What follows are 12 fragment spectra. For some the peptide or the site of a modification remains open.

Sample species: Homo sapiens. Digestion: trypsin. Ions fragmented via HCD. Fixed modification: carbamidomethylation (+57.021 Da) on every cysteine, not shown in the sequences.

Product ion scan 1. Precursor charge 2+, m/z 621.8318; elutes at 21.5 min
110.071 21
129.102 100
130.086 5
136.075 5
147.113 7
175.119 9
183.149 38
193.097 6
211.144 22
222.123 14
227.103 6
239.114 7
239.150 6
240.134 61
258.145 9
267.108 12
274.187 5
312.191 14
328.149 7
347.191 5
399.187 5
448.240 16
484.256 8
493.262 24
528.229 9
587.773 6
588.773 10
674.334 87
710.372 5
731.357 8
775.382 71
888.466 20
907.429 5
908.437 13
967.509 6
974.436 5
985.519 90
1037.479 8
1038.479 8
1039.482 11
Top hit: Q(deam)KPITPETAEK
Conf.: 0.99
Assigned peaks: 129.10 [y(1)-H2O] | 130.09 [y(1)-NH3] | 147.11 [y(1)] | 183.15 [int PI-CO] | 211.14 [int PI] | 227.10 [int PE] | 240.13 [b(2)-H2O] | 258.15 [b(2)] | 312.19 [int PIT] | 328.15 [int TPE] | 347.19 [y(3)] | 399.19 [int PETA] | 448.24 [y(4)] | 484.26 [b(9)^2] | 493.26 [y(9)^2] | 528.23 [int PETAE] | 674.33 [y(6)] | 775.38 [y(7)] | 888.47 [y(8)] | 967.51 [b(9)] | 985.52 [y(9)]

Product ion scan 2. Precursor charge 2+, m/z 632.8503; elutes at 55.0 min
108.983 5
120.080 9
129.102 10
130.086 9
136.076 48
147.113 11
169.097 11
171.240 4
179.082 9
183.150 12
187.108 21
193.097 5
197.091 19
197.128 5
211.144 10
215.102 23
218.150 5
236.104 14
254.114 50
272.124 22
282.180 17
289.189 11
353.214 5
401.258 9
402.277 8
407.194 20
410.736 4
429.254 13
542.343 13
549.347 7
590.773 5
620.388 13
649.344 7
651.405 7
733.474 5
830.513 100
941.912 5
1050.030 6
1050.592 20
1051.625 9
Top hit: (ac)-ATGYPLAFIAAK
Conf.: 0.99
Assigned peaks: 120.08 [F immonium] | 129.10 [y(1)-H2O] | 130.09 [y(1)-NH3] | 136.08 [Y immonium] | 147.11 [y(1)] | 183.15 [int PL-CO] | 187.11 [a(2)] | 197.09 [b(2)-H2O] | 211.14 [int PL] | 215.10 [b(2)] | 218.15 [y(2)] | 254.11 [b(3)-H2O] | 272.12 [b(3)] | 282.18 [int PLA] | 289.19 [y(3)] | 402.28 [y(4)] | 429.25 [int PLAF] | 549.35 [y(5)] | 620.39 [y(6)] | 733.47 [y(7)] | 830.51 [y(8)] | 1050.59 [y(10)]

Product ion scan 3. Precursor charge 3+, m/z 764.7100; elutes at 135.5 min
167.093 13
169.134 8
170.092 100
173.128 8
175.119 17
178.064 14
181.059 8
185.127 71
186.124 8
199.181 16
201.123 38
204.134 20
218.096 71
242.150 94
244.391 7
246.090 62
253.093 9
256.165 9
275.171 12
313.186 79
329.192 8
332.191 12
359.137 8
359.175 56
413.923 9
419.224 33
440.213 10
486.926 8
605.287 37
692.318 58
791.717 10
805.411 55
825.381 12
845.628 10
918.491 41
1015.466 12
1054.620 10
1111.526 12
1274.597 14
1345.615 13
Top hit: NMIIDRENQCVIISGESGAGK as its M+1 isotope
Conf.: 0.90
Assigned peaks: 173.13 [int IS-CO] | 186.12 [y(2)-H2O] | 201.12 [int IS] | 204.13 [y(2)] | 218.10 [a(2)] | 246.09 [b(2)] | 275.17 [y(3)] | 332.19 [y(4)] | 359.18 [b(3)] | 419.22 [y(5)] | 605.29 [y(7)] | 692.32 [y(8)] | 805.41 [y(9)] | 918.49 [y(10)]

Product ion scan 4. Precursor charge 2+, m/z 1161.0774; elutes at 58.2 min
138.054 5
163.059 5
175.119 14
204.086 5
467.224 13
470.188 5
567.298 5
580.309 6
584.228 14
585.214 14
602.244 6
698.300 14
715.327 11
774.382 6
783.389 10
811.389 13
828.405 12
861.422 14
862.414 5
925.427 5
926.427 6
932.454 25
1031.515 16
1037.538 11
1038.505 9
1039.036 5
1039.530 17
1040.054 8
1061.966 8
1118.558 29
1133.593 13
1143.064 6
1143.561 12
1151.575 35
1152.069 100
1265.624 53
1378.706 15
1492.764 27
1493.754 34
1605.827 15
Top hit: QDKDDIINIFSVASGHLYER as its M+1 isotope
Conf.: 0.90
Assigned peaks: 175.12 [y(1)] | 467.22 [y(3)] | 470.19 [b(4)-NH3] | 580.31 [y(4)] | 584.23 [b(5)-H2O] | 585.21 [b(5)-NH3] | 602.24 [b(5)] | 698.30 [b(6)-NH3] | 715.33 [b(6)] | 774.38 [y(6)] | 811.39 [b(7)-NH3] | 828.41 [b(7)] | 861.42 [y(7)] | 862.41 [b(16)-NH3^2] | 925.43 [b(8)-NH3] | 926.43 [b(8)-NH3+i] | 932.45 [y(8)] | 1031.52 [y(9)] | 1037.54 [b(9)-H2O] | 1038.51 [b(9)-NH3] | 1039.04 [y(18)^2] | 1039.53 [y(18)^2+i] | 1118.56 [y(10)] | 1151.58 [precursor-H2O^2] | 1152.07 [precursor-NH3^2] | 1265.62 [y(11)] | 1378.71 [y(12)] | 1492.76 [y(13)] | 1605.83 [y(14)]

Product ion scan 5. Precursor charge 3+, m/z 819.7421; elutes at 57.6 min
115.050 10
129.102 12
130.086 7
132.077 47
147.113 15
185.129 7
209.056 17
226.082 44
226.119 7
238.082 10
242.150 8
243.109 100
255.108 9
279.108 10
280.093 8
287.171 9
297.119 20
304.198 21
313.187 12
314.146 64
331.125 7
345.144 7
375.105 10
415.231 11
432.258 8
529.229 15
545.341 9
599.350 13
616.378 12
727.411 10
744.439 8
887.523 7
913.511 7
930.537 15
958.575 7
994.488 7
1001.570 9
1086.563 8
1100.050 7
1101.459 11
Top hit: NQALNTDNYGHDLASVQALQR(cit)K
Conf.: 0.70
Alternatives: NQALNTDNYGHDLASVQALQ(deam)RK (confidence 0.20)
The fragments leave the site open.
Assigned peaks for the first candidate: 129.10 [y(1)-H2O] | 130.09 [y(1)-NH3] | 147.11 [y(1)] | 185.13 [int AL] | 226.08 [b(2)-NH3] | 242.15 [int LQ] | 243.11 [b(2)] | 287.17 [y(2)-NH3] | 297.12 [b(3)-NH3] | 304.20 [y(2)] | 313.19 [int QAL] | 314.15 [b(3)] | 331.13 [int NTD] | 415.23 [y(3)-NH3] | 432.26 [y(3)] | 545.34 [y(4)] | 599.35 [y(5)-NH3] | 616.38 [y(5)] | 727.41 [y(6)-NH3] | 744.44 [y(6)] | 913.51 [y(8)-NH3] | 930.54 [y(8)] | 1001.57 [y(9)]

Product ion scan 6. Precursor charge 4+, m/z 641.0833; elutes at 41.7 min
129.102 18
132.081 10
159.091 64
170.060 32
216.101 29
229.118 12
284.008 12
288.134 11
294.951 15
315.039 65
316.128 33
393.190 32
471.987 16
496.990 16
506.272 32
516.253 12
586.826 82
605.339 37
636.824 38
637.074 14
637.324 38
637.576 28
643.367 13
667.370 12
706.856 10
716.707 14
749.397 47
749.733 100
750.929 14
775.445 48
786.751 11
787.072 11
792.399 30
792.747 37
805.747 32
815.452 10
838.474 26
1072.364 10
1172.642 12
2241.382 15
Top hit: WEVEEMKESKLPGDKGLVLMSR
Conf.: 0.90
Assigned peaks: 159.09 [W immonium] | 229.12 [int EV] | 288.13 [a(2)] | 316.13 [b(2)] | 393.19 [y(3)] | 506.27 [y(4)] | 586.83 [y(11)^2] | 605.34 [y(5)] | 636.82 [precursor-NH3^4] | 637.07 [precursor-NH3^4+i] | 637.32 [precursor-NH3^4+2i] | 637.58 [precursor-NH3^4+3i] | 643.37 [y(12)^2] | 749.40 [y(20)^3] | 749.73 [y(20)^3+i] | 750.93 [y(14)^2] | 775.45 [y(7)] | 815.45 [y(15)^2] | 1172.64 [y(11)]

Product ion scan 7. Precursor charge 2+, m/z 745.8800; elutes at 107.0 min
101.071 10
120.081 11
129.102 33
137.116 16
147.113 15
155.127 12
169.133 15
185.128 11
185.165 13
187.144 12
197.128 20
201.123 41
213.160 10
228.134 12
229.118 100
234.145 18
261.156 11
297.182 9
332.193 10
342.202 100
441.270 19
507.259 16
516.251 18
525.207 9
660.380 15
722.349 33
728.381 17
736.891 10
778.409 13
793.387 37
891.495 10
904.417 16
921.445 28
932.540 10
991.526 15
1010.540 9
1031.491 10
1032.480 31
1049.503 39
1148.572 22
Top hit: DLLVQQASQCLSK as its M+1 isotope
Conf.: 0.90
Assigned peaks: 101.07 [Q immonium] | 129.10 [y(1)-H2O] | 147.11 [y(1)] | 185.17 [int LV-CO] | 201.12 [a(2)] | 213.16 [int LV] | 228.13 [int VQ] | 229.12 [b(2)] | 234.15 [y(2)] | 342.20 [b(3)] | 441.27 [b(4)] | 507.26 [y(4)] | 516.25 [y(9)-H2O^2] | 722.35 [y(6)] | 793.39 [y(7)] | 904.42 [y(8)-NH3] | 921.45 [y(8)] | 1031.49 [y(9)-H2O] | 1032.48 [y(9)-NH3] | 1049.50 [y(9)] | 1148.57 [y(10)]

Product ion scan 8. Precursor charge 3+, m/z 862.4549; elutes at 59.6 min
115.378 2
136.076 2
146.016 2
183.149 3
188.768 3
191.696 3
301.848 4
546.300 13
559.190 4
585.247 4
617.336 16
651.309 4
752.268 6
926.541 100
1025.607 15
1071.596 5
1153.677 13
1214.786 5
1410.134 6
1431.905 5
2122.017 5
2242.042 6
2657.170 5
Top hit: TSIEDQDELSSLLQVPLVAGTVNR as its M+1 isotope
Conf.: 0.60
Assigned peaks: 546.30 [y(5)] | 617.34 [y(6)] | 926.54 [y(9)] | 1025.61 [y(10)] | 1153.68 [y(11)]

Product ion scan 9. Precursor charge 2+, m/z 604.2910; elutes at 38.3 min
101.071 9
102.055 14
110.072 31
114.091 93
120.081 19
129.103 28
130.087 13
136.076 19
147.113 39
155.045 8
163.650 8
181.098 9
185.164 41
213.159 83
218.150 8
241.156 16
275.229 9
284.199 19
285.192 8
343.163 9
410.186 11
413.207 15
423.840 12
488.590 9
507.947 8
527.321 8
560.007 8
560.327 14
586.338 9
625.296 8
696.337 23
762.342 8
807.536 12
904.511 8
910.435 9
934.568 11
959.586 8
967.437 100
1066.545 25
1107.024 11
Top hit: (ac)-VVGDVAYDEAK
Conf.: 0.90
Assigned peaks: 102.06 [E immonium] | 114.09 [a(1)] | 129.10 [y(1)-H2O] | 130.09 [y(1)-NH3] | 136.08 [Y immonium] | 147.11 [y(1)] | 213.16 [a(2)] | 218.15 [y(2)] | 241.16 [b(2)] | 343.16 [int GDVA] | 413.21 [b(4)] | 967.44 [y(9)]

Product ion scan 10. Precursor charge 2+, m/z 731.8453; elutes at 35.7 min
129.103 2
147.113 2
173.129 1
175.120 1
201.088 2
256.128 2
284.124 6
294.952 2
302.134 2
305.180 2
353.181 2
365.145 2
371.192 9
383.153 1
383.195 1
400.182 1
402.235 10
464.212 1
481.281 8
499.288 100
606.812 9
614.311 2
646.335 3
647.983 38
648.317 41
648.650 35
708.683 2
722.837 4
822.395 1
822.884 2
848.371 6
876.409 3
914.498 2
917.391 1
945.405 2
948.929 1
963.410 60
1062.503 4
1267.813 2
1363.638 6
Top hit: (ac)-GEATVSFDDPPSAK
Conf.: 0.90
Assigned peaks: 129.10 [y(1)-H2O] | 147.11 [y(1)] | 201.09 [a(2)] | 256.13 [int PSA] | 284.12 [int EAT-H2O] | 302.13 [int EAT] | 305.18 [y(3)] | 353.18 [int PPSA] | 383.15 [b(4)-H2O] | 402.24 [y(4)] | 481.28 [y(5)-H2O] | 499.29 [y(5)] | 614.31 [y(6)] | 722.84 [precursor-H2O^2] | 876.41 [y(8)] | 1062.50 [y(10)] | 1363.64 [y(13)]

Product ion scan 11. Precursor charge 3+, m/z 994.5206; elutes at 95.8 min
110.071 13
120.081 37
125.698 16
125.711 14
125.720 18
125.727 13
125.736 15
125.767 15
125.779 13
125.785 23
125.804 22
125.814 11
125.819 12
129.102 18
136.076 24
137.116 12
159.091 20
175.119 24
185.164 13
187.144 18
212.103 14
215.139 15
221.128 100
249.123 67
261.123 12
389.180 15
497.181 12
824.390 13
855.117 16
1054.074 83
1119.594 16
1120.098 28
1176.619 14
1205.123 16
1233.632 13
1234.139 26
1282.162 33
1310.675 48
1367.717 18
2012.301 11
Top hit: TFIGPGGNMPGYLRPETAQGIFLNFKR
Conf.: 0.90
Assigned peaks: 120.08 [F immonium] | 136.08 [Y immonium] | 175.12 [y(1)] | 212.10 [int GPG] | 221.13 [a(2)] | 249.12 [b(2)] | 1054.07 [y(18)^2] | 1119.59 [y(19)^2] | 1120.10 [y(19)^2+i] | 1176.62 [y(20)^2] | 1205.12 [y(21)^2] | 1233.63 [y(22)^2] | 1234.14 [y(22)^2+i] | 1282.16 [y(23)^2] | 1310.68 [y(24)^2]

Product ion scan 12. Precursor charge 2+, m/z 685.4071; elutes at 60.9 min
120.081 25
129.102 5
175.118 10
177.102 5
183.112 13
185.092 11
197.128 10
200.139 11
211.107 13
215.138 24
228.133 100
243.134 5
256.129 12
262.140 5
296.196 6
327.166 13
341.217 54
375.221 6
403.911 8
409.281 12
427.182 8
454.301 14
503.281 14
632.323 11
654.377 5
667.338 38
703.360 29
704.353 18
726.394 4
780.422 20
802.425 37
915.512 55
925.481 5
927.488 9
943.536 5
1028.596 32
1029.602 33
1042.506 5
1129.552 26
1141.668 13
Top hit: LNIIIVAEGAIDK as its M+1 isotope
Conf.: 0.90
Assigned peaks: 129.10 [y(1)-H2O] | 200.14 [a(2)] | 211.11 [b(2)-NH3] | 228.13 [b(2)] | 262.14 [y(2)] | 341.22 [b(3)] | 375.22 [y(3)] | 454.30 [b(4)] | 503.28 [y(5)] | 632.32 [y(6)] | 703.36 [y(7)] | 802.43 [y(8)] | 915.51 [y(9)] | 1028.60 [y(10)] | 1029.60 [y(10)+i] | 1141.67 [y(11)]